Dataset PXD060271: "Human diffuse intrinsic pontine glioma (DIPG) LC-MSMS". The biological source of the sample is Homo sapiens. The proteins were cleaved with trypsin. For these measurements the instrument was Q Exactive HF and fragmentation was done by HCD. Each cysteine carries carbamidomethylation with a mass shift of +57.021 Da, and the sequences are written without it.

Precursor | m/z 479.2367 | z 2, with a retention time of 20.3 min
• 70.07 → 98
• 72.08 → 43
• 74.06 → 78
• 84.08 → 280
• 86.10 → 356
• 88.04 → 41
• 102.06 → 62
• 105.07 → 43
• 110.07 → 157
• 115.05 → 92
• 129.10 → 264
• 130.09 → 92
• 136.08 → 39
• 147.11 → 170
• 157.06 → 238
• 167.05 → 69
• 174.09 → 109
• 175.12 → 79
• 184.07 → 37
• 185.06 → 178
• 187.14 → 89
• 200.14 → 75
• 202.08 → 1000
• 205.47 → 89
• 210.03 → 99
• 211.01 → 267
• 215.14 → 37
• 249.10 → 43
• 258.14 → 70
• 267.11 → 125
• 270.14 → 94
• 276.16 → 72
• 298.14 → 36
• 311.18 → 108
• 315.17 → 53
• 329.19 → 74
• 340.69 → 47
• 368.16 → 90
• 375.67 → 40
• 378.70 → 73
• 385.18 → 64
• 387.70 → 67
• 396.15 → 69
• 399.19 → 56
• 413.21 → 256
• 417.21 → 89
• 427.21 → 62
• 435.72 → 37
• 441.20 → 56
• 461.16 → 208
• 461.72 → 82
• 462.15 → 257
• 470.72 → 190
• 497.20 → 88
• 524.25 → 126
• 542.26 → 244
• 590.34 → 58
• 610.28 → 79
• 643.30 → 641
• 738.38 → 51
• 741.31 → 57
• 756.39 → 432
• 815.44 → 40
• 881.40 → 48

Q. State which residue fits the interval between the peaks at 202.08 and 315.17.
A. The gap amounts to 113.09; the matching residue is leucine or isoleucine (L/I) at residue mass 113.08.

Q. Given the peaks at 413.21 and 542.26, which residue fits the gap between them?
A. The gap equals 129.05 and corresponds to glutamate (E), which has a residue mass of 129.04.

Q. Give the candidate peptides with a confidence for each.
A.
1. SNLTEHEK (99%)

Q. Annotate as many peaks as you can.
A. {"b2": 202.08, "y5": 643.30, "y6": 756.39, "imm. L/I": 86.10, "imm. K-NH3": 84.08, "y1-H2O": 129.10, "y3": 413.21, "y4": 542.26, "parent-NH3++": 470.72, "b2-NH3": 185.06, "y1": 147.11, "imm. H": 110.07, "y4-H2O": 524.25, "internal EH": 267.11, "a2": 174.09, "y1-NH3": 130.09, "internal TEH": 368.16, "internal LT-CO": 187.14, "internal TEHE": 497.20, "imm. T": 74.06, "y6++": 378.70, "y2": 276.16, "y2-H2O": 258.14, "internal EHE": 396.15, "y7-NH3++": 427.21, "imm. E": 102.06, "b4-NH3": 399.19, "b3": 315.17, "y6-H2O": 738.38, "internal EH-H2O": 249.10, "y7++": 435.72, "b2-H2O": 184.07, "internal LT": 215.14, "b3-NH3": 298.14}

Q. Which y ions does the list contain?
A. y1, y2, y3, y4, y5, y6 and y7.